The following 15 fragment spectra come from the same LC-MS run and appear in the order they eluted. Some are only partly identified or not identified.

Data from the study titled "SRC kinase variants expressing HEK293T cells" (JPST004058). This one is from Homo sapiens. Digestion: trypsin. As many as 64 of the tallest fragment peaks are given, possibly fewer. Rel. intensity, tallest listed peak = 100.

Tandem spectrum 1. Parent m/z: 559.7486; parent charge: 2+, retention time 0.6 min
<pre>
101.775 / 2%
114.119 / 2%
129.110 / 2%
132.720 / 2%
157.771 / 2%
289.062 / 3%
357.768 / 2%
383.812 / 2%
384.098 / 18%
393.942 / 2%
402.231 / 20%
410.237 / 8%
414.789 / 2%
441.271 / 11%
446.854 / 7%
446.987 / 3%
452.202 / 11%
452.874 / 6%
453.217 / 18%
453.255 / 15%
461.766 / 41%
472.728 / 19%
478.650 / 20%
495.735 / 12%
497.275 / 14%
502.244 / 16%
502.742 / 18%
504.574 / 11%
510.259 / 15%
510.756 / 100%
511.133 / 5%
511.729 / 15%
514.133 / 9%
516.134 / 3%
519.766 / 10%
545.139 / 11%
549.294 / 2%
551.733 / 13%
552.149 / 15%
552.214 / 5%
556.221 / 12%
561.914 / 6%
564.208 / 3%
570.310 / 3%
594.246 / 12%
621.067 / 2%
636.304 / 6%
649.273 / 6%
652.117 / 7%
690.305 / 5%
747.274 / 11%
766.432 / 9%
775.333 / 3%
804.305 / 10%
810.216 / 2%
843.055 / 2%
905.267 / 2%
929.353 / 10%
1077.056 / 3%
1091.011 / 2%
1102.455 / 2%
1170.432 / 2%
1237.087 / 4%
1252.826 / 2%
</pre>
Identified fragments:
y4: 402.231
b4: 453.217
b7 +S(+79.97)PS: 804.305
precursor-98(2+): 510.756
Assignment: (-17.03)-QFPPS(+79.97)PSAPK [75%]
Precursor neutral mass: 1117.483 Da

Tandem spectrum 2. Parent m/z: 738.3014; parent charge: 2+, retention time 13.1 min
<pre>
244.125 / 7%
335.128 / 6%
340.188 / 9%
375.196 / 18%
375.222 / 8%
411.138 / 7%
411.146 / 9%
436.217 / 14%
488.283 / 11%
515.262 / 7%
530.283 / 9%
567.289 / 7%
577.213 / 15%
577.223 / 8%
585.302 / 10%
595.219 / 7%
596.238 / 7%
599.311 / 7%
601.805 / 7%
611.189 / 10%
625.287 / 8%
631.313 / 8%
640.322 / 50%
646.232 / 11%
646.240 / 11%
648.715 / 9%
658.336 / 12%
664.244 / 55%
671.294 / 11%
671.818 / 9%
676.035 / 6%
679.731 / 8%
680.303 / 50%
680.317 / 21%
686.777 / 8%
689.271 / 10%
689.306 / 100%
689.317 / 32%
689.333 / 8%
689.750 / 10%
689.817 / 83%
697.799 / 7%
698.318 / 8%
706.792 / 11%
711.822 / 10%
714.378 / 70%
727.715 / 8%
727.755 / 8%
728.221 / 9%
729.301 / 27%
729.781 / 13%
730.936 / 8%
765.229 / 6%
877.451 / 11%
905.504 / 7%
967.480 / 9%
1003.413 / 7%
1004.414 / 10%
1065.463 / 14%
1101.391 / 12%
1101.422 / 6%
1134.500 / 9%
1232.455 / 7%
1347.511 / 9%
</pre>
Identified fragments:
y3 +NNK: 375.196
y4 +L: 488.283
y6 +PE: 714.378
y9 +PSS(+79.97): 1065.463
y10 +S(+79.97): 1232.455
b3 +SRS(+79.97): 411.138
b5 +PS: 595.219
b9: 1101.391
y2-17: 244.125
y5-18: 599.311
y9-98: 967.480
y10-98: 1134.500
b5-18: 577.213
b6-98: 664.244
b9-98: 1003.413
precursor-98(2+): 689.306
precursor-18(2+): 729.301
precursor-17(2+): 729.781
int PEL: 340.188
Assignment: SRS(+79.97)PSS(+79.97)PELNNK [85%]; SRS(+79.97)PS(+79.97)SPELNNK [5%]; S(+79.97)RSPSS(+79.97)PELNNK [5%]
The fragments leave the site open.
Cleavages seen: 6 of 11
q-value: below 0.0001
Precursor neutral mass: 1474.588 Da

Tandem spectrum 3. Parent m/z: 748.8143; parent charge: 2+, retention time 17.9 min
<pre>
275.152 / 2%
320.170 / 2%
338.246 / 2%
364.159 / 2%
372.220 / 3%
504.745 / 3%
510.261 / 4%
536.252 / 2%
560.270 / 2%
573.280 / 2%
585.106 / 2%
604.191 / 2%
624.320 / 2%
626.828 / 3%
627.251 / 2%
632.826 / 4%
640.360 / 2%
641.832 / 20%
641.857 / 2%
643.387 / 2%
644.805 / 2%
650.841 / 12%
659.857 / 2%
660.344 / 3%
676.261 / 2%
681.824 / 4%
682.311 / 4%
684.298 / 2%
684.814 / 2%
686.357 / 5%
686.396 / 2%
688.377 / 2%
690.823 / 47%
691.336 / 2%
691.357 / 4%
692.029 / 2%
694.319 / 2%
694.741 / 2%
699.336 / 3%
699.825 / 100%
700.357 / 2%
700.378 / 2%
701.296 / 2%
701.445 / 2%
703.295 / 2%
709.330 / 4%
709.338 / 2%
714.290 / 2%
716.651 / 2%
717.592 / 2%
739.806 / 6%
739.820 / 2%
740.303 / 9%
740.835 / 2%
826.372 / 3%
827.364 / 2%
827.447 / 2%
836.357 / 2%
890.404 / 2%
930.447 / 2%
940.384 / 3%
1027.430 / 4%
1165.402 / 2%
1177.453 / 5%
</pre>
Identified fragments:
y3 +PQK: 372.220
y7: 826.372
y10 +PSS(+79.97): 1177.453
b2 +RY: 320.170
b5-98: 573.280
b6-98: 686.357
b8-98: 940.384
b9-98: 1027.430
precursor-98(2+): 699.825
precursor-18(2+): 739.806
precursor-17(2+): 740.303
Assignment: RYPSS(+79.97)ISS(+79.97)SPQK [20%]; RYPSS(+79.97)ISSS(+79.97)PQK [15%]; RYPS(+79.97)SISS(+79.97)SPQK [15%]; RYPS(+79.97)SISSS(+79.97)PQK [15%]
The fragments leave the site open.
Precursor neutral mass: 1495.614 Da

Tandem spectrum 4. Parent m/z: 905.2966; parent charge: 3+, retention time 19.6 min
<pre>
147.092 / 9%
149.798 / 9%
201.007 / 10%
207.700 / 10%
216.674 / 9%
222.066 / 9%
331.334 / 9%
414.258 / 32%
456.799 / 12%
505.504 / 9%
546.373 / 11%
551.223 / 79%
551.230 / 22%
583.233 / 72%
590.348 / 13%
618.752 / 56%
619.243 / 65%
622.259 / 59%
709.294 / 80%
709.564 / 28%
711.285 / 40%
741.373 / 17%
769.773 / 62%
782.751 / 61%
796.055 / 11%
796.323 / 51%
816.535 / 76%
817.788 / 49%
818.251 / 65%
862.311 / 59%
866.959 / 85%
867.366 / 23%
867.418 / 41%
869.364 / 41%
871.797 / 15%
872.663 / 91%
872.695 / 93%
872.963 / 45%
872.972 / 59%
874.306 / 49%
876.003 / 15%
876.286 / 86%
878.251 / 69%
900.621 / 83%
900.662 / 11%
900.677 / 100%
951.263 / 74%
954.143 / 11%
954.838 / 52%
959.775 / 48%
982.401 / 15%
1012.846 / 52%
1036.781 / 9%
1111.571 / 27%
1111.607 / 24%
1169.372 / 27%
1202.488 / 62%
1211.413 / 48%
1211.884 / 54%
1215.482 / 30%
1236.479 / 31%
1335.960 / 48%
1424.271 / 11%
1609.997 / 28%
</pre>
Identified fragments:
y4: 551.223
y5 +A: 622.259
y6 +S: 709.294
y7 +S: 796.323
y8 +A: 867.366
y9 +D: 982.401
y14(2+): 782.751
b16(2+): 959.775
y11-98(2+): 583.233
y12-98: 1236.479
y12-98(2+): 618.752
b16-17(2+): 951.263
Assignment: YES(+79.97)YGMHSDDDANS(+79.97)DASSAC(+57.02)SER [40%]; YESY(+79.97)GMHSDDDANS(+79.97)DASSAC(+57.02)SER [25%]; YESYGMHS(+79.97)DDDANS(+79.97)DASSAC(+57.02)SER [15%]
The fragments leave the site open.
Precursor neutral mass: 2712.868 Da

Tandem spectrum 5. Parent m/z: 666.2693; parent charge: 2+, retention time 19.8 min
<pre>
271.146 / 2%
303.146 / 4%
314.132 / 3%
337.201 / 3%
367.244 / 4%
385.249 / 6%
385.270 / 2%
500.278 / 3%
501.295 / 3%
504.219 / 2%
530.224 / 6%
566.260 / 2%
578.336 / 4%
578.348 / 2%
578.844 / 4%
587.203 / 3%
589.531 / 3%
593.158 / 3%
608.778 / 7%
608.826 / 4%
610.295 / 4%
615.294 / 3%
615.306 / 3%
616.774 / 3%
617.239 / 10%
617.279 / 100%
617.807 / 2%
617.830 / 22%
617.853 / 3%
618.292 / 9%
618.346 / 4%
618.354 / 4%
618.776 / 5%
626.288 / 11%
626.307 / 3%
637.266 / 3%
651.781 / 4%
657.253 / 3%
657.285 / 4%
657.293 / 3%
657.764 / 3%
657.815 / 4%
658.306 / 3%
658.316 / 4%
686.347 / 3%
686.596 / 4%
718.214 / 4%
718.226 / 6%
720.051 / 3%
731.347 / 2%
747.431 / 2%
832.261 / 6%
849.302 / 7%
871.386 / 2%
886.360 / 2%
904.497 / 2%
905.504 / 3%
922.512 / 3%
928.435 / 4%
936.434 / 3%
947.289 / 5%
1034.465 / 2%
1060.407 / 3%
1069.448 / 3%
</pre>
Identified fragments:
y3 +LPR: 385.249
y4 +D: 500.278
y5 +D: 615.306
b6: 832.261
b7 +D: 947.289
y3-18: 367.244
b2-17: 303.146
b4-98: 504.219
b7-98: 849.302
b9-98(2+): 530.224
precursor-98(2+): 617.279
precursor-18(2+): 657.253
precursor-17(2+): 657.764
Assignment: RYDS(+79.97)DDDLPR [85%]
Cleavages seen: 3 of 9
Precursor neutral mass: 1330.524 Da

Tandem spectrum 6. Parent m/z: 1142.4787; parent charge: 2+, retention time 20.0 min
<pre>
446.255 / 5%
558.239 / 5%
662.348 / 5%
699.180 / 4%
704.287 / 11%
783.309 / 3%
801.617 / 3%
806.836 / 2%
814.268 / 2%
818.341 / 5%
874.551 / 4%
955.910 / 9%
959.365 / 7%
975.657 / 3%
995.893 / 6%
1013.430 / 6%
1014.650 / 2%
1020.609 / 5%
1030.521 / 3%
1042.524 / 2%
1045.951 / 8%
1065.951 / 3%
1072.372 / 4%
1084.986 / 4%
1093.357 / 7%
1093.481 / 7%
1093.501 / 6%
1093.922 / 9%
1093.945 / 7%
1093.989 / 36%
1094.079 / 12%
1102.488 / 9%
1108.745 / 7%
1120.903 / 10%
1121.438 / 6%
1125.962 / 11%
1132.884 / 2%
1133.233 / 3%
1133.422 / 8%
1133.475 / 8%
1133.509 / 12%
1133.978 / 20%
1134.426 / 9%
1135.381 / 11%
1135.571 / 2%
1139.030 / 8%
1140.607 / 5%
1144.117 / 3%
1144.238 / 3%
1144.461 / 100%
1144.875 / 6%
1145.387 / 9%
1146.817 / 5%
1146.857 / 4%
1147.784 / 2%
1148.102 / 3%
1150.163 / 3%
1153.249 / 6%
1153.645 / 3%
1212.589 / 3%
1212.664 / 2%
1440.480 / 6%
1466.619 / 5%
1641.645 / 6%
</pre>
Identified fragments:
y4: 446.255
y11: 1212.589
y13 +SS(+79.97): 1466.619
y17(2+): 955.910
b6: 704.287
b7 +N: 818.341
b9 +SS(+79.97): 1072.372
b15-98(2+): 806.836
b18-18(2+): 995.893
precursor-98(2+): 1093.481
precursor-18(2+): 1133.475
precursor-17(2+): 1133.978
Assignment: MLENTDNSS(+79.97)PSTEHSQGLEK [70%]; MLENTDNS(+79.97)SPSTEHSQGLEK [15%]
The fragments leave the site open.
Precursor neutral mass: 2282.943 Da

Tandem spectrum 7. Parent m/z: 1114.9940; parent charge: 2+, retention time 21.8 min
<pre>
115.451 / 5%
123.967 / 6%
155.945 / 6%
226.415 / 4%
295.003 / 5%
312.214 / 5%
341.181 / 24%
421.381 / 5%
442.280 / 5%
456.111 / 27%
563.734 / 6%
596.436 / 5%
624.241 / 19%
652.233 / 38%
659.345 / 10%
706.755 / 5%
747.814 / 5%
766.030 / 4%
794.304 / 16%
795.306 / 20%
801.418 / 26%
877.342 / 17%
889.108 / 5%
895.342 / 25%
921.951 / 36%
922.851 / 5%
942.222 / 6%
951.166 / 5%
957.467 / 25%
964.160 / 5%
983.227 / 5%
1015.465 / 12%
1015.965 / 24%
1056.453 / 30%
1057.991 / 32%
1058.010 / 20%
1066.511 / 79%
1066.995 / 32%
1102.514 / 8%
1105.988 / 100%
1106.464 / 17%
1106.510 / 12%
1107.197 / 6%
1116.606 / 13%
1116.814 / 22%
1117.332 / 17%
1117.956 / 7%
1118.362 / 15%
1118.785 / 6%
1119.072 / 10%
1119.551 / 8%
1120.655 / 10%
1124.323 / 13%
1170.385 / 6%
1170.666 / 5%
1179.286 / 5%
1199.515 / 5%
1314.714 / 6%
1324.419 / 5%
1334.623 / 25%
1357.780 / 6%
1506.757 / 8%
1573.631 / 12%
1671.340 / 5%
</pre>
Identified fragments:
y12: 1334.623
y20(2+): 1057.991
b4: 456.111
b6 +PV: 652.233
b8 +AA: 794.304
b9 +T: 895.342
y18-98(2+): 921.951
b9-18: 877.342
a6: 624.241
precursor-18(2+): 1105.988
precursor-17(2+): 1106.464
int PDK: 341.181
Assignment: NSSS(+79.97)PVAATPASVNTT(+79.97)PDKPK [40%]; NSSS(+79.97)PVAATPASVNT(+79.97)TPDKPK [15%]; NSSS(+79.97)PVAATPAS(+79.97)VNTTPDKPK [15%]; NS(+79.97)SSPVAATPASVNTT(+79.97)PDKPK [5%]
The fragments leave the site open.
Precursor neutral mass: 2227.973 Da

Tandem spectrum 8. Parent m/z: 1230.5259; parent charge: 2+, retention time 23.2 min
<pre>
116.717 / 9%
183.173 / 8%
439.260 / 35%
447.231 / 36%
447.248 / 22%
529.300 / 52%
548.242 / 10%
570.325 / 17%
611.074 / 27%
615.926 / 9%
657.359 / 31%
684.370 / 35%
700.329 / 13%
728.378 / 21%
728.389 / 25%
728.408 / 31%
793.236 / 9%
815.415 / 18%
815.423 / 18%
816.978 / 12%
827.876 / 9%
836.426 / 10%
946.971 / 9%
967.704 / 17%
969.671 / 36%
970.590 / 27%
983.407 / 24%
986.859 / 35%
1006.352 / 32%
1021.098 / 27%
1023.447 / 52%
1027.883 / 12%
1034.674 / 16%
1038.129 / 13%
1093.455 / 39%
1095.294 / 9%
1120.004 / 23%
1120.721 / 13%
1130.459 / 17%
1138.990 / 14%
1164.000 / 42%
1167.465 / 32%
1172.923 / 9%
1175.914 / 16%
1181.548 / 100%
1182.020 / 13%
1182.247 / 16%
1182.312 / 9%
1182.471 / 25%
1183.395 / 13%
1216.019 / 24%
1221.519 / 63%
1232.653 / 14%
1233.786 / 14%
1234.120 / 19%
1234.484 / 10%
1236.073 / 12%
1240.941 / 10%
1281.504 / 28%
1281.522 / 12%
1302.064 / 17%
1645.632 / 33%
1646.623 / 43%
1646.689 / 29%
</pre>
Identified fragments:
y4: 447.231
y16: 1645.632
b6: 529.300
b7 +Q: 657.359
b8 +A: 728.389
b9 +S: 815.423
precursor-98(2+): 1181.548
precursor-18(2+): 1221.519
y16 iso1: 1646.623
Assignment: ALSSAVQASPTS(+79.97)PGGSPSSPS(+79.97)SGQR [20%]; ALSSAVQASPTSPGGS(+79.97)PSSPS(+79.97)SGQR [15%]; ALSSAVQASPTS(+79.97)PGGSPSS(+79.97)PSSGQR [10%]; ALSSAVQASPTSPGGS(+79.97)PSS(+79.97)PSSGQR [10%]
The fragments leave the site open.
Precursor neutral mass: 2459.037 Da

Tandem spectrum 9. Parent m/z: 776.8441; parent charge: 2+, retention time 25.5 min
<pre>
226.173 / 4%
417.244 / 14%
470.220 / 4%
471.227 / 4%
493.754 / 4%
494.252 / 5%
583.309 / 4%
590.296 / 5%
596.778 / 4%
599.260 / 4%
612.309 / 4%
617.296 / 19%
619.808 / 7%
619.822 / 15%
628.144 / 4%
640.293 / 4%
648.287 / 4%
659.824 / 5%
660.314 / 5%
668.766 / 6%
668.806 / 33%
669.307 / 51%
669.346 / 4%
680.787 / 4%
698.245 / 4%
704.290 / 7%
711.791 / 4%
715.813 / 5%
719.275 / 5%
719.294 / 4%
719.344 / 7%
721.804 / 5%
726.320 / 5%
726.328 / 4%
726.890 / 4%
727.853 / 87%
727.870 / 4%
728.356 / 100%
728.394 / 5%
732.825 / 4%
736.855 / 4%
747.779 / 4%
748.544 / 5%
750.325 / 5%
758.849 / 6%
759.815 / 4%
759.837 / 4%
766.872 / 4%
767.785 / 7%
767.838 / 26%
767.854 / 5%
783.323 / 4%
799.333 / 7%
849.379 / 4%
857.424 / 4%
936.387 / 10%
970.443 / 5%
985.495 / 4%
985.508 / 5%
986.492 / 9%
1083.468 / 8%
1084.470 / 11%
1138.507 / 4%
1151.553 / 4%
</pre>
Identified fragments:
y3 +LER: 417.244
y6 +S(+79.97)NT: 799.333
y7 +H: 936.387
y8 +F: 1083.468
y10(2+) +PV: 640.293
y11(2+) +G: 668.806
y12(2+) +D: 726.320
b5: 470.220
b6 +F: 617.296
y8-98: 985.495
y11-98(2+): 619.822
b11-98: 1151.553
b12-18(2+): 680.787
precursor-98(2+): 727.853
precursor-18(2+): 767.838
y11(2+) iso1: 669.307
precursor-98(2+) iso1: 728.356
Assignment: TDGPVFHS(+79.97)NTLER [80%]; TDGPVFHSNT(+79.97)LER [20%]
The fragments leave the site open.
Precursor neutral mass: 1551.674 Da

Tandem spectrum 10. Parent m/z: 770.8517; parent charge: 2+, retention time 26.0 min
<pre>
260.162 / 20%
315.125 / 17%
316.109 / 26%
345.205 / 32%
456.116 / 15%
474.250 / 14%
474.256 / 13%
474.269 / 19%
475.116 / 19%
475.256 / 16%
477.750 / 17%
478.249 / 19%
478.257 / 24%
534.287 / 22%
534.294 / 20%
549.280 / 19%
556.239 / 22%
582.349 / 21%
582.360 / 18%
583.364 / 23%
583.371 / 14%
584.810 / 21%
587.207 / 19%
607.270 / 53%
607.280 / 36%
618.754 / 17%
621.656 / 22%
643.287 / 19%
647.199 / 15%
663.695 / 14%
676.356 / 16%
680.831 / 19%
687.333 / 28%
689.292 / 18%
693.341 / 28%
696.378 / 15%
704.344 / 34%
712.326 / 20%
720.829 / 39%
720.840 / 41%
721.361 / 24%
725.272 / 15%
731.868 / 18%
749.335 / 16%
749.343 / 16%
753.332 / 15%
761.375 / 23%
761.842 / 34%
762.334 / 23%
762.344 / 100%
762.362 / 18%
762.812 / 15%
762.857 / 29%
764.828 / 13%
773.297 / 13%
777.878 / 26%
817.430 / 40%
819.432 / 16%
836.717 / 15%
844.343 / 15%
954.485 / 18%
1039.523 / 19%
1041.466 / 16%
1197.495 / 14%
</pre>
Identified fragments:
y4: 474.256
y6 +TE: 704.344
y7 +L: 817.430
y8 +H: 954.485
y8(2+): 477.750
y9(2+) +I: 534.287
y10(2+) +T: 584.810
b4: 587.207
b3-18: 456.116
precursor-18(2+): 761.842
precursor-17(2+): 762.334
y8(2+) iso1: 478.249
Assignment: Y(+79.97)ETIHLTEEPTK [90%]; YET(+79.97)IHLTEEPTK [10%]
The fragments leave the site open.
Cleavages seen: 6 of 11
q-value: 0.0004
Precursor neutral mass: 1539.689 Da

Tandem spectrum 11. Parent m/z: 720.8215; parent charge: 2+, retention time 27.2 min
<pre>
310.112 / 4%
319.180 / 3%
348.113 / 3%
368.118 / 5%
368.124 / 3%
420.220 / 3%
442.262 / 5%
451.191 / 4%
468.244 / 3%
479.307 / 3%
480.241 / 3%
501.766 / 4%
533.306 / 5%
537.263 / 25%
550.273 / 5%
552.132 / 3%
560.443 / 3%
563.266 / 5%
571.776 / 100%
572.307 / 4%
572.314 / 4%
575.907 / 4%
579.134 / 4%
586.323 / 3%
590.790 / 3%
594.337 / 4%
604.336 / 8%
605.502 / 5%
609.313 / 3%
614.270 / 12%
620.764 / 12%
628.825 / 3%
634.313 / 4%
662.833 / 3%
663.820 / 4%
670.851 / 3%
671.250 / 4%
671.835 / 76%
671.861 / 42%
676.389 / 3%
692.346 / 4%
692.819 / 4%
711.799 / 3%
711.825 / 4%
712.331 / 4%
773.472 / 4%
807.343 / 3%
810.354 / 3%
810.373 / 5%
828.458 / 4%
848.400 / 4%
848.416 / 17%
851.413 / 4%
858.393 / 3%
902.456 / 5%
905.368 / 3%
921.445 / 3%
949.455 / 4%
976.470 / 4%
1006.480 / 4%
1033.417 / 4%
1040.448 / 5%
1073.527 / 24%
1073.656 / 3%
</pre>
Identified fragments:
y4: 420.220
y5 +L: 533.306
y6 +A: 604.336
y8 +ED: 848.416
y9 +Q: 976.470
y10 +P: 1073.527
y10(2+): 537.263
y11(2+) +S(+79.97): 620.764
b3 +SLS(+79.97): 368.124
y6-18: 586.323
y11-98(2+): 571.776
b8-98: 810.354
precursor-98(2+): 671.835
precursor-18(2+): 711.825
precursor-18(2+) iso1: 712.331
Assignment: SLS(+79.97)PQEDALTGSR [99%]
Cleavages seen: 7 of 12
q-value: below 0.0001
Precursor neutral mass: 1439.628 Da

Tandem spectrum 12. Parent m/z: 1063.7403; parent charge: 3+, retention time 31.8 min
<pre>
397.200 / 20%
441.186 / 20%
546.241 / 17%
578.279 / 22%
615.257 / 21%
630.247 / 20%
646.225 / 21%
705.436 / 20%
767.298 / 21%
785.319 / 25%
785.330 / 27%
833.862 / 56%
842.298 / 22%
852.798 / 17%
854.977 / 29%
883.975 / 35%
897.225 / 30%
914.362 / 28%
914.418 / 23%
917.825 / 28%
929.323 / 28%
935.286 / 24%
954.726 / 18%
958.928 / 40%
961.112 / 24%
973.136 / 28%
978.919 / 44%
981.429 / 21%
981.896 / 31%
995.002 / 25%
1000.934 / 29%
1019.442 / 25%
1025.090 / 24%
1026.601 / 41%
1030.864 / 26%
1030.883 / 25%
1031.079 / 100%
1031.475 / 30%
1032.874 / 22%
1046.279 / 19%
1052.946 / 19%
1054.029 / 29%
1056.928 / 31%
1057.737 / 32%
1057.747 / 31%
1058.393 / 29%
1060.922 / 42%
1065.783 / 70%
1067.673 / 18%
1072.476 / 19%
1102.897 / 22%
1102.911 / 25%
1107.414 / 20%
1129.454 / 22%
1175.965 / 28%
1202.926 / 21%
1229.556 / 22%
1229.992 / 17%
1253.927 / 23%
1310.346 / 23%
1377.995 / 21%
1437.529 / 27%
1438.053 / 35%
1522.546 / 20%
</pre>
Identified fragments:
y6: 785.319
y7 +E: 914.362
y10 +GSA: 1129.454
y14(2+): 785.330
y15(2+) +P: 833.862
y25(2+): 1437.529
b5: 546.241
b18(2+): 1030.883
b20(2+) +GS: 1102.911
b22(2+) +AE: 1202.926
y22-98(2+): 1229.992
y24-18(2+): 1377.995
b6-18: 615.257
b18-98(2+): 981.896
precursor-98(3+): 1031.079
precursor-18(3+): 1057.737
Assignment: SIDTESQGS(+79.97)SHFS(+79.97)PPDDIGSAESNC(+57.02)NYK [20%]; SIDTES(+79.97)QGSSHFS(+79.97)PPDDIGSAESNC(+57.02)NYK [15%]; SIDTESQGSS(+79.97)HFS(+79.97)PPDDIGSAESNC(+57.02)NYK [15%]; SIDTES(+79.97)QGS(+79.97)SHFSPPDDIGSAESNC(+57.02)NYK [10%]
The fragments leave the site open.
Precursor neutral mass: 3188.199 Da

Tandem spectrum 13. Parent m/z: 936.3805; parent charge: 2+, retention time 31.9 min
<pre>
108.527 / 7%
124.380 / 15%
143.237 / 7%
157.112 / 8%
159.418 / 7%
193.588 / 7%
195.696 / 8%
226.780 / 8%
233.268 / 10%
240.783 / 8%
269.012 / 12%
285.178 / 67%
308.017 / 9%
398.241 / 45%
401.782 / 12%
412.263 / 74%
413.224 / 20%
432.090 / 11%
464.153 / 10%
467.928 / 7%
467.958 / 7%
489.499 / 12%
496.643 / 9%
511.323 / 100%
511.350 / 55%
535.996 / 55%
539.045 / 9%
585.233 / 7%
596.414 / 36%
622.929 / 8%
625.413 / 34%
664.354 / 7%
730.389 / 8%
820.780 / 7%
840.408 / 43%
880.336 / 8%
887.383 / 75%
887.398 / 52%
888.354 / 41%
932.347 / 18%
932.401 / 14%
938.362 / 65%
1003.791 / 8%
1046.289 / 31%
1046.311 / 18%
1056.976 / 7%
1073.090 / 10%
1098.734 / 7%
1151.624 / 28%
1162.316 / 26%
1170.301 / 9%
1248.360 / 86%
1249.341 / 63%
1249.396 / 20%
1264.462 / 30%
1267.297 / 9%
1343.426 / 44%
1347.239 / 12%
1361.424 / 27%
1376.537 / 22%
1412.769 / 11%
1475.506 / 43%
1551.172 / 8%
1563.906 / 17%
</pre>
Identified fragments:
y8: 1046.289
y10 +SD: 1248.360
y11 +I: 1361.424
b4: 398.241
b5 +I: 511.323
y11-18: 1343.426
y12-98: 1376.537
precursor-98(2+): 887.398
Assignment: GQVIIISDS(+79.97)DDDDDER [85%]
Cleavages seen: 4 of 15
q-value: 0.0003
Precursor neutral mass: 1870.746 Da

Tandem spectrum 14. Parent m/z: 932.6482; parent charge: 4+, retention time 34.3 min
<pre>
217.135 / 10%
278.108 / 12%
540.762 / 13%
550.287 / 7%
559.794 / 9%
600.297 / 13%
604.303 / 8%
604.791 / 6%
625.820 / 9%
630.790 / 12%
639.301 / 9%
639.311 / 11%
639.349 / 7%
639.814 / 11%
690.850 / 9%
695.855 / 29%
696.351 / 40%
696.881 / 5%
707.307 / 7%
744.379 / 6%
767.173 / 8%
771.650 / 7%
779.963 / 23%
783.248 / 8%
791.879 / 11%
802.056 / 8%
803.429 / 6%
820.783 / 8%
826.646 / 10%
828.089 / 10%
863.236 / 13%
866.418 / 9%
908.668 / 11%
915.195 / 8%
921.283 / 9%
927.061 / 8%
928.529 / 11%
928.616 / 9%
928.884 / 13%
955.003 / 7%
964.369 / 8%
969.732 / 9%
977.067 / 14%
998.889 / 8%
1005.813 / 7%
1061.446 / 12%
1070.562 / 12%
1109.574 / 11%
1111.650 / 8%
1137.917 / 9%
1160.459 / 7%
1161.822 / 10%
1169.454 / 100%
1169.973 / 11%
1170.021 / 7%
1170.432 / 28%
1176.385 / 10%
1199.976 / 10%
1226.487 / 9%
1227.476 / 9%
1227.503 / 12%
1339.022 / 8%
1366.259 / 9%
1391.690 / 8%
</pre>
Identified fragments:
y17(2+): 998.889
y20(2+) +PED: 1169.454
y20(3+): 779.963
y31(3+): 1161.822
b5: 550.287
b8 +PGV: 803.429
b12(2+): 639.311
b13(2+) +I: 695.855
b14(2+) +P: 744.379
b16(2+) +ED: 866.418
y20-18(2+): 1160.459
b12-17(2+): 630.790
a2: 217.135
b12(2+) iso1: 639.814
b13(2+) iso1: 696.351
Assignment: MLPHAPGVQM(+15.99)QAIPEDAIPEES(+79.97)GDEDEDDPDKR [60%]
Precursor neutral mass: 3726.564 Da

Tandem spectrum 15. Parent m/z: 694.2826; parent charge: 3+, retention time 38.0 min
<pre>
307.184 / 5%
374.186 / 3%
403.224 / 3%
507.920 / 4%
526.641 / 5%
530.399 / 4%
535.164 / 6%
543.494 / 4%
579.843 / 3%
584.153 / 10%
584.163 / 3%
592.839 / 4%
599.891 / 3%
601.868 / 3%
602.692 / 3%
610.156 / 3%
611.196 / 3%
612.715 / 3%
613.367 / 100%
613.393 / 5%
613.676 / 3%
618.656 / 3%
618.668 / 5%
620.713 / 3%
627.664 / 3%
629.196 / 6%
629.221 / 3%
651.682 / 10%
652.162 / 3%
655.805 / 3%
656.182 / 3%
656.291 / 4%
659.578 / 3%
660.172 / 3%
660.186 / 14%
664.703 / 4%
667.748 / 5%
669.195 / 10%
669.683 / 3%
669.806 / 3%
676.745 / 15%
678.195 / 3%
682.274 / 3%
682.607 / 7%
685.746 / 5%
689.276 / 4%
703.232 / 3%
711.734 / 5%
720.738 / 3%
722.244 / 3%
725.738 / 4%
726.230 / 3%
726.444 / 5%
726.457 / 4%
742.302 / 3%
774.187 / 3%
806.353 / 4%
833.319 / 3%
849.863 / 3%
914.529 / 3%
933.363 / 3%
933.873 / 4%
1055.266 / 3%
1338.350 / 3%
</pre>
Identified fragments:
y3 +IDR: 403.224
y5 +PL: 613.367
y5(2+): 307.184
y6 +L: 726.457
y8 +ST: 914.529
y13(2+): 806.353
y14(2+) +S: 849.863
b6: 774.187
b8(2+) +YD: 526.641
b9(2+) +D: 584.153
b10(2+) +S: 627.664
b11(2+) +T: 678.195
b9-98(2+): 535.164
b10-18(2+): 618.668
b11-17: 1338.350
b11-98(2+): 629.196
b11-18(2+): 669.195
b11-17(2+): 669.683
b12-98(2+): 685.746
b12-18(2+): 725.738
b12-17(2+): 726.230
Assignment: S(+79.97)QSSHS(+79.97)YDDSTLPLIDR [20%]; S(+79.97)QSSHSY(+79.97)DDSTLPLIDR [20%]; SQS(+79.97)SHS(+79.97)YDDSTLPLIDR [20%]; SQS(+79.97)SHSY(+79.97)DDSTLPLIDR [15%]
The fragments leave the site open.
Precursor neutral mass: 2079.826 Da